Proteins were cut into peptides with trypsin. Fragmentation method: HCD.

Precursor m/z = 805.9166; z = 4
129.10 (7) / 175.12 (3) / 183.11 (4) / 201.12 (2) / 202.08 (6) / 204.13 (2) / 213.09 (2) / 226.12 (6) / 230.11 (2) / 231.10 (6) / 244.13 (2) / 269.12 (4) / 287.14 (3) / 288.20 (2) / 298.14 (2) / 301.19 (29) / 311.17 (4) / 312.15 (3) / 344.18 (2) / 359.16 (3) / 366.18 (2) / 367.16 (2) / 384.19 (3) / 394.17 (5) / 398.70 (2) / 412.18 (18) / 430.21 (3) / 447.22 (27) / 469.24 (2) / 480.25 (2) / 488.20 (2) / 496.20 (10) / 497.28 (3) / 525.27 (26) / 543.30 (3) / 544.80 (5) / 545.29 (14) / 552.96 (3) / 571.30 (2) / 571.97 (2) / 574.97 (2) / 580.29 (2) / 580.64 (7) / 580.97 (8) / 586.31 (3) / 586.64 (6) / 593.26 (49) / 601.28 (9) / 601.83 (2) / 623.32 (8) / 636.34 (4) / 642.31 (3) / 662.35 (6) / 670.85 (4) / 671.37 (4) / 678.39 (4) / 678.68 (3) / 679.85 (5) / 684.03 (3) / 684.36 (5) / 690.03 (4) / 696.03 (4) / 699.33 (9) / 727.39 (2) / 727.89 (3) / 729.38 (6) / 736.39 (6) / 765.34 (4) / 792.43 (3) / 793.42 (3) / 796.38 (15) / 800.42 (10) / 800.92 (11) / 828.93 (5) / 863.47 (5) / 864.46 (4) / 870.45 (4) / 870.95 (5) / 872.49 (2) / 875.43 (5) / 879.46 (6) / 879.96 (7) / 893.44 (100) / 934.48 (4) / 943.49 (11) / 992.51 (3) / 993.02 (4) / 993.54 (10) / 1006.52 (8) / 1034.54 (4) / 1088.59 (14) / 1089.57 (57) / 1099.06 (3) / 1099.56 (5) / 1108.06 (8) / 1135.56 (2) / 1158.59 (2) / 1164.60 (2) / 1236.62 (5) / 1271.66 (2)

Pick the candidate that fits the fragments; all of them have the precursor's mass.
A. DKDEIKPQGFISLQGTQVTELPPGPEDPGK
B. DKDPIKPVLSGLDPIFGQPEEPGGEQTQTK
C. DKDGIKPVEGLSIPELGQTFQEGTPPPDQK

It is A, DKDEIKPQGFISLQGTQVTELPPGPEDPGK.

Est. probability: 99%
Assigned peaks:
204.13: y(2)
301.19: y(3)
642.31: y(6)
699.33: y(7)
796.38: y(8)
398.70: y(8)++
893.44: y(9)
447.22: y(9)++
1006.52: y(10)
1135.56: y(11)
1236.62: y(12)
875.43: y(17)++
244.13: b(2)
359.16: b(3)
488.20: b(4)
601.28: b(5)
729.38: b(6)
1158.59: b(10)
1271.66: b(11)
636.34: b(11)++
679.85: b(12)++
736.39: b(13)++
800.42: b(14)++
828.93: b(15)++
552.96: b(15)+++
879.46: b(16)++
586.64: b(16)+++
943.49: b(17)++
993.02: b(18)++
662.35: b(18)+++
696.03: b(19)+++
1108.06: b(20)++
1164.60: b(21)++
129.10: y(1)-H2O
226.12: b(2)-H2O
469.24: b(8)-NH3++
670.85: b(12)-H2O++
727.39: b(13)-H2O++
870.45: b(16)-H2O++
870.95: b(16)-NH3++
934.48: b(17)-H2O++
1034.54: b(19)-H2O++
1099.06: b(20)-H2O++
1099.56: b(20)-NH3++
183.11: internal-IS-H2O
201.12: internal-IS
213.09: internal-DP
230.11: internal-TQ
231.10: internal-TE
269.12: internal-QGT-H2O
287.14: internal-QGT
344.18: internal-TEL
430.21: internal-PQGF
496.20: internal-PGPED
543.30: internal-PQGFI
593.26: internal-PPGPED
727.89: b(13)-H2O++ 13C
800.92: b(14)++ 13C
879.96: b(16)++ 13C